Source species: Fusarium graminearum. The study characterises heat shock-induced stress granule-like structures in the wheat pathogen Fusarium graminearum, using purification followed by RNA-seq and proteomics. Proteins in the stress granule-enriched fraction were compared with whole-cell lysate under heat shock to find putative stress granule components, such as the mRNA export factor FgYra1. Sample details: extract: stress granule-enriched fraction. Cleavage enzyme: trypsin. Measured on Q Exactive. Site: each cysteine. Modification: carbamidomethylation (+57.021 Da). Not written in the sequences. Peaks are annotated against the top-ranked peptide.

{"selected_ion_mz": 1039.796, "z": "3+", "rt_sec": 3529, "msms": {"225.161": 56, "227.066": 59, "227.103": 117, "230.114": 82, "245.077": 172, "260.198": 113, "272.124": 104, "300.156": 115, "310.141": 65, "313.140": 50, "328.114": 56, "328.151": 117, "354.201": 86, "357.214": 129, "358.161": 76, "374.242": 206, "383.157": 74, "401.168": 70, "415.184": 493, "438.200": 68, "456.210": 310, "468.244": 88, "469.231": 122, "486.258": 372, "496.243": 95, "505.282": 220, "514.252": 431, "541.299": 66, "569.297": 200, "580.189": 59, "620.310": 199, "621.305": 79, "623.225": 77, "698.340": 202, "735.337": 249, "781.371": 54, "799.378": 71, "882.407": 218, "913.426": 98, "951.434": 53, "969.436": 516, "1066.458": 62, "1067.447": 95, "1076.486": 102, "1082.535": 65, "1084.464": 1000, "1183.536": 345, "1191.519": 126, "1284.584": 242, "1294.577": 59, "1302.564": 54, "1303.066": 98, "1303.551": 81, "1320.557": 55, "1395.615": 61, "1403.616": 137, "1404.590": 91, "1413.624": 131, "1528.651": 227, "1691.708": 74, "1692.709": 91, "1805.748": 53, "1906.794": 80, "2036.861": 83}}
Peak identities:
  227.07 internal ED-H2O
  227.10 internal PE
  230.11 internal TQ
  245.08 internal ED
  260.20 y2
  300.16 b3
  310.14 internal PET-H2O
  328.15 internal PET
  357.21 y3-NH3
  358.16 internal LED
  374.24 y3
  415.18 b4
  456.21 internal PETQ
  486.26 a5
  496.24 b5-H2O
  505.28 y4
  514.25 b5
  569.30 internal PETQI
  620.31 y5
  698.34 internal PETQIE
  735.34 y6
  882.41 y7
  951.43 b9-H2O
  1066.46 y9-H2O
  1067.45 y9-NH3
  1082.54 b10
  1084.46 y9
  1183.54 y10
  1284.58 y11
  1302.56 y22²⁺
  1303.07 y22²⁺ 13C
  1395.62 y12-H2O
  1413.62 y12
  1528.65 y13
  1691.71 y14
  1692.71 y14 13C
  1805.75 y15
  1906.79 y16
Shortlist:
1. GLEDVPETQIETNYDETVDSFDDMNLK | 0.99
Modifications: none | Formula: C132H201N31O54S | Theoretical neutral mass: 3116.3656 Da | Cleavages seen: 18 of 26 | From protein: ATP-dependent RNA helicase eIF4A (FUG_LOCUS477295, A0A2H3FMM2) | Taxon: Gibberella zeae | Observed mass: 3116.366 Da